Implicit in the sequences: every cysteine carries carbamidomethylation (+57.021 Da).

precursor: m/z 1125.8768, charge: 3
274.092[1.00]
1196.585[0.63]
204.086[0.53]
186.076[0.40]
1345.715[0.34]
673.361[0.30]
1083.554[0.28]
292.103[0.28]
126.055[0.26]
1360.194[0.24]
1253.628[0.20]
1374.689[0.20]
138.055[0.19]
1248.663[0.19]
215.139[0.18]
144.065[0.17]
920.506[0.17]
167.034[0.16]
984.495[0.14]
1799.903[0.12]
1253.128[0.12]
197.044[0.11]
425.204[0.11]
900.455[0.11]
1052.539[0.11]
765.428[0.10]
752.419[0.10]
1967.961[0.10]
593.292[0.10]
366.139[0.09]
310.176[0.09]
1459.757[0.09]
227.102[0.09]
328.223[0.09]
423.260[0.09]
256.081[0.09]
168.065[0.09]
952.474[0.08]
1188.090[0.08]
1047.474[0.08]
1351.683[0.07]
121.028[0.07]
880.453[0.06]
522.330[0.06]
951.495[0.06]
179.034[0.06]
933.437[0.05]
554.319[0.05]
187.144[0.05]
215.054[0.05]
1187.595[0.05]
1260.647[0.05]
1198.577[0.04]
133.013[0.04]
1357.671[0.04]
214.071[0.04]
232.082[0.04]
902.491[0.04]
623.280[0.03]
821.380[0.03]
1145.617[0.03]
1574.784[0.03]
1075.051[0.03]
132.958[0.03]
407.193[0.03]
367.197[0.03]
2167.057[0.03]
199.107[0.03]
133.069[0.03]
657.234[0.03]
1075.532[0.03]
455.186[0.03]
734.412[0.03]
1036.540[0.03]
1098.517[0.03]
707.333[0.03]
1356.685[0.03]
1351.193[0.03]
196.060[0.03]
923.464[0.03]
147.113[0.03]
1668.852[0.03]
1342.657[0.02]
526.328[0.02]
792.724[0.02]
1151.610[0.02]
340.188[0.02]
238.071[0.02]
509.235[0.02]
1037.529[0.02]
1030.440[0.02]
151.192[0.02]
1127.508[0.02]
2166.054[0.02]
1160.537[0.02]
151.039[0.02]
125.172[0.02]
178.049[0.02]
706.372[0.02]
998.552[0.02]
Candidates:
1) TLLPEPTPAPQDNPPVTADGWVIYK + O-linked sugar of composition HexNAc1Hex1NeuAc1 (+656.228 Da) (site open) (prob. 90%)
Neutral mass: 3374.609 Da
Interpreted peaks: 138.055 = oxonium HexNAc fragment, 144.065 = oxonium HexNAc fragment, 147.113 = y1, 168.065 = oxonium HexNAc-2H2O, 186.076 = oxonium HexNAc-H2O, 187.144 = a2, 199.107 = PT internal, 204.086 = oxonium HexNAc, 215.139 = b2, 227.102 = PE internal, 274.092 = oxonium NeuAc-H2O, 292.103 = oxonium NeuAc, 310.176 = y2, 328.223 = b3, 340.188 = LPE internal, 366.139 = oxonium HexHexNAc, 367.197 = PTPA internal, 423.260 = y3, 425.204 = PEPT internal, 455.186 = PQDN internal, 509.235 = PAPQD internal, 522.330 = y4, 554.319 = b5, 593.292 = PEPTPA internal, 623.280 = PAPQDN internal, 657.234 = oxonium HexHexNAcNeuAc, 673.361 = y12²⁺, 734.412 = b7-H2O, 752.419 = b7, 765.428 = y6, 880.453 = y7, 900.455 = y16²⁺, 902.491 = b9-H2O, 920.506 = b9, 951.495 = y8, 984.495 = y18²⁺, 1052.539 = y9, 1083.554 = y20²⁺, 1145.617 = b11, 1151.610 = y10, 1187.595 = y22-H2O²⁺, 1188.090 = y22-NH3²⁺, 1196.585 = y22²⁺, 1248.663 = y11, 1253.128 = y23²⁺, 1253.628 = y23²⁺ iso1, 1260.647 = b12, 1345.715 = y12, 1356.685 = b13-H2O, 1357.671 = b13-NH3, 1360.194 = Y0²⁺, 1374.689 = b13, 1459.757 = y13, 1574.784 = y14, 1799.903 = y16

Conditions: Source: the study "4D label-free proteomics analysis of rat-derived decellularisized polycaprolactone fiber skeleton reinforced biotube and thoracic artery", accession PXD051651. The sample under study is from Rattus norvegicus. Decellularized scaffolds trypsin-digested; peptides separated on EASY-nLC 1000 nano-UHPLC, NSI ionization, analysed label-free (4D) on Orbitrap Exploris 480. Sample details: material: decellularized polycaprolactone fiber reinforced biotube. Proteins were cut into peptides with trypsin. The data were collected using HCD fragmentation.